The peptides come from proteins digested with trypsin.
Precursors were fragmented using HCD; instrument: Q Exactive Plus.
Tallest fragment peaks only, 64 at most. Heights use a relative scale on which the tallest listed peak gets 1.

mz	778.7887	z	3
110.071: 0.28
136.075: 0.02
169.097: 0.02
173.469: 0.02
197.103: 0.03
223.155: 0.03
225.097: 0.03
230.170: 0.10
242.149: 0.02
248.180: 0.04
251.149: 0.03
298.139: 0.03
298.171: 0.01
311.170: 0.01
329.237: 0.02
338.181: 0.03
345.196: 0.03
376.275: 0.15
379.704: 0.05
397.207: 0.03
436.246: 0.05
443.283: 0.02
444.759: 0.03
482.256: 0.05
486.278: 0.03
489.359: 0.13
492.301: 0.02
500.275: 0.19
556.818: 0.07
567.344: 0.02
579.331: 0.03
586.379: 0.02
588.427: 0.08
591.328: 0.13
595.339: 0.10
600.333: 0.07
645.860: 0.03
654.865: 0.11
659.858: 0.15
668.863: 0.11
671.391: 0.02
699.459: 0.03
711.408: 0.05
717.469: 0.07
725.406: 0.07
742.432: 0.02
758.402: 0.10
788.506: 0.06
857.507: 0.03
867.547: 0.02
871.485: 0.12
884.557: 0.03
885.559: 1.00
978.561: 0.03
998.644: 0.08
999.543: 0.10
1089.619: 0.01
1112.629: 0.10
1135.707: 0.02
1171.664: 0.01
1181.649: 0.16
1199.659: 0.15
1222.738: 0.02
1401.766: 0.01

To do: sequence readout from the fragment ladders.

A neutral mass of 2333.344 Da follows from the precursor at m/z 778.7887 with charge 3+.

y ladder as read from the C-terminus, with water plus a proton (19.018) as the base:
y1 376.275: +357.257 = K(+229.16)
y2 489.359: +113.084 = L/I
y3 588.427: +99.068 = V
y4 717.469: +129.042 = E
y5 788.506: +71.037 = A
y6 885.559: +97.053 = P
y7 998.644: +113.085 = L/I
y8 1135.707: +137.063 = H
y9 1222.738: +87.031 = S
From: last y ion; to: whole peptide (MH+); difference: 1111.61 = a gap of unknown composition

b ions, from the N-terminus, starting at a proton (1.007):
b1 345.196: +344.189 = D with the terminal +229.16
b2 482.256: +137.060 = H
b3 595.339: +113.083 = L/I
b4 758.402: +163.063 = Y
b5 871.485: +113.083 = L/I
b6 999.543: +128.058 = Q
b7 1112.629: +113.086 = L/I
b8 1199.659: +87.030 = S

The matched peptide reads [+229.1629]-DHIYLQLSHLPAEVLK[+229.1629] and has a calculated mass of 2333.351 Da. These steps cannot tell L from I.

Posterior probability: 0.99
Matched peaks: 110.07 imm. H | 136.08 imm. Y | 169.10 PA internal | 197.10 SH-CO internal | 223.16 HI-CO internal | 225.10 SH internal | 230.17 cleaved tag | 242.15 LQ internal | 251.15 HI internal | 298.14 PAE internal | 298.17 b3++ | 338.18 LSH internal | 345.20 b1 | 376.28 y1 | 379.70 b4++ | 397.21 PAEV internal | 436.25 b5++ | 443.28 y6++ | 482.26 b2 | 489.36 y2 | 500.28 b6++ | 556.82 b7++ | 567.34 a3 | 588.43 y3 | 591.33 b8-H2O++ | 595.34 b3 | 600.33 b8++ | 659.86 b9-H2O++ | 668.86 b9++ | 699.46 y4-H2O | 717.47 y4 | 725.41 b10++ | 758.40 b4 | 788.51 y5 | 867.55 y6-H2O | 871.49 b5 | 885.56 y6 | 998.64 y7 | 999.54 b6 | 1112.63 b7 | 1135.71 y8 | 1171.66 a8 | 1181.65 b8-H2O | 1199.66 b8 | 1222.74 y9